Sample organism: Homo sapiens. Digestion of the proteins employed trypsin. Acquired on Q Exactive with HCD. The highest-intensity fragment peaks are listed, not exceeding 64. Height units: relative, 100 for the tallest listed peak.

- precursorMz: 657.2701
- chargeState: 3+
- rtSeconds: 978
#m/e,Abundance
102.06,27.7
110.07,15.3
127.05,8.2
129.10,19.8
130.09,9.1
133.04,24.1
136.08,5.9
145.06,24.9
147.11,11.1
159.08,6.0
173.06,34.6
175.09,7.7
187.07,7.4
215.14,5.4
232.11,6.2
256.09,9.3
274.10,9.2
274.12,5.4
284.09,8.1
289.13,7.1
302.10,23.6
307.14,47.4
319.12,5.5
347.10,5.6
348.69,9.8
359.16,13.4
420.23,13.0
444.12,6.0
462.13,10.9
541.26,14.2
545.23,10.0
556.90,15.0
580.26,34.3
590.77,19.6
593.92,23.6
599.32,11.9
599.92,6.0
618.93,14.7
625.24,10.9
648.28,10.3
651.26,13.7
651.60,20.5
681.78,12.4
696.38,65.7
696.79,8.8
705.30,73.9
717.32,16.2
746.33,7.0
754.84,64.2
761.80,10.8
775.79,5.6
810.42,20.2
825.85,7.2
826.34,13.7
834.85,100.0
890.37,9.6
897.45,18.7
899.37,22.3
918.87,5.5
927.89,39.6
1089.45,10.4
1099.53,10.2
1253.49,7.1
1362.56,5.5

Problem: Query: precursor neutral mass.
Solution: By the relation M = (m/z − 1.00728) × 3, M is 1968.788 Da.

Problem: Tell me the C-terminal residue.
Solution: K, that is, lysine.

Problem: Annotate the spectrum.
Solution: y1 +K (147.11); y2 +C(cam) (307.14); y3 +I (420.23); y4 +C(cam) (580.26); y5 +H (717.32); y5++ (359.16); y9++ (590.77); y10++ +D (648.28); y11++ +N (705.30); y12++ +V (754.84); y13++ +C(cam) (834.85); y13+++ (556.90); y14++ +E (899.37); y14+++ (599.92); y15++ +G (927.89); y15+++ (618.93); b2 +N(deam)G (173.06); b3 +E (302.10); b4 +C(cam) (462.13); b11 (1253.49); b13++ +HC(cam) (775.79); y1-H2O (129.10); y1-NH3 (130.09); y2-H2O (289.13); y11-NH3++ (696.79); y12-NH3++ (746.33); y13-H2O++ (825.85); y13-NH3++ (826.34); y14-H2O++ (890.37); b3-H2O (284.09); b4-H2O (444.12); a2 (145.06); a3 (274.10); precursor-H2O+++ (651.26); precursor-NH3+++ (651.60); internal GE-CO (159.08); internal GE (187.07); internal C(cam)I (274.12); internal GEC(cam) (347.10); imm(E) (102.06); imm(H) (110.07); imm(C(cam)) (133.04); imm(Y) (136.08)

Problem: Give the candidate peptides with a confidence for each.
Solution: N(deam)GEC(cam)VNDRGSYHC(cam)IC(cam)K (99%)